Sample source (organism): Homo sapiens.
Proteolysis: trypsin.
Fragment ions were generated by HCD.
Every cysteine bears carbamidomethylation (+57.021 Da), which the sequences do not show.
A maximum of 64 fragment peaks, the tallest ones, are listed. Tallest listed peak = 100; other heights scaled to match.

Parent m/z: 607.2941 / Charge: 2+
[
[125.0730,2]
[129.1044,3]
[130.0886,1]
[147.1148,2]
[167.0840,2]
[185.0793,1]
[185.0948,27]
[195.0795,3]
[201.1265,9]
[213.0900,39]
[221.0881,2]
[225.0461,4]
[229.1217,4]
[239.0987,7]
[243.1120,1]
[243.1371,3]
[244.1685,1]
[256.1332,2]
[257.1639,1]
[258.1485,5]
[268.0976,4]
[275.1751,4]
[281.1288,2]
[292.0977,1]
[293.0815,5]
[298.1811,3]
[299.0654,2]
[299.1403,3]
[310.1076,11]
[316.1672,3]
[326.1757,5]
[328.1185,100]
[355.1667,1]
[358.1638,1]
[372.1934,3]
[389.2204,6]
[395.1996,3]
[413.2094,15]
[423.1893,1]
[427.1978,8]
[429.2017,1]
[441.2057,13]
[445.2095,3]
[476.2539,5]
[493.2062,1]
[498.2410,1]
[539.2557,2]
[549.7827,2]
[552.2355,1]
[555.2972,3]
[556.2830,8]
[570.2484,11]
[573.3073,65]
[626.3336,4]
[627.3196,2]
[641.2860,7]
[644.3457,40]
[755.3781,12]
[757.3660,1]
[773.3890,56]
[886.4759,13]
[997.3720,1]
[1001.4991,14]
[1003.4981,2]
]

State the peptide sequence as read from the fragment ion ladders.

The neutral mass is 1212.574 Da for the 2+ precursor at m/z 607.2941.

The y series is read from the C-terminus and starts from water plus a proton (19.018):
y1 147.1148: +128.0970 = K
y2 275.1751: +128.0603 = Q
y3 389.2204: +114.0453 = N
y4 476.2539: +87.0335 = S
y5 573.3073: +97.0534 = P
y6 644.3457: +71.0384 = A
y7 773.3890: +129.0433 = E
y8 886.4759: +113.0869 = L/I
y9 1001.4991: +115.0232 = D
From the final y ion to the whole peptide (MH+): 212.08 = a gap that fits D + P (order open)

Reading the b ions from the N-terminus, with a proton (1.007) as the start:
b2 213.0900: +212.0827 = a gap that fits D + P (order open)
b3 328.1185: +115.0285 = D
b4 441.2057: +113.0872 = L/I
b5 570.2484: +129.0427 = E
b6 641.2860: +71.0376 = A

What the steps support is <212.0827>DLEAPSNQK; they leave the rest open. Mass does not tell L from I, so L stands for either.

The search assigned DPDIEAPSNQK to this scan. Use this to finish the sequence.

The gap of 212.0827 is DP, calculated 212.080.
Total: 1212.562 Da calculated, 1212.574 Da from the precursor.

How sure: 99%
Peaks accounted for: 328.12 [b3]; 573.31 [y5]; 773.39 [y7]; 644.35 [y6]; 213.09 [b2]; 185.09 [a2]; 413.21 [a4]; 1001.50 [y9]; 441.21 [b4]; 886.48 [y8]; 755.38 [y7-H2O]; 570.25 [b5]; 310.11 [b3-H2O]; 201.13 [int(DI-CO)]; 427.20 [int(PSNQ)]; 556.28 [y5-NH3]; 641.29 [b6]; 389.22 [y3]; 326.18 [int(PDI)]; 258.15 [y2-NH3]; 476.25 [y4]; 275.18 [y2]; 626.33 [y6-H2O]; 229.12 [int(DI)]; 555.30 [y5-H2O]; 129.10 [y1-H2O]; 195.08 [b2-H2O]; 243.14 [int(IE)]; 299.14 [int(PSN)]; 372.19 [y3-NH3]; 147.11 [y1]; 549.78 [y10 2+]; 256.13 [int(APS)]; 627.32 [y6-NH3]; 281.13 [int(PSN-H2O)]; 257.16 [y2-H2O]; 358.16 [int(DIE)]; 130.09 [y1-NH3]; 552.24 [b5-H2O]; 423.19 [b4-H2O]; 429.20 [int(DIEA)]; 243.11 [int(NQ)]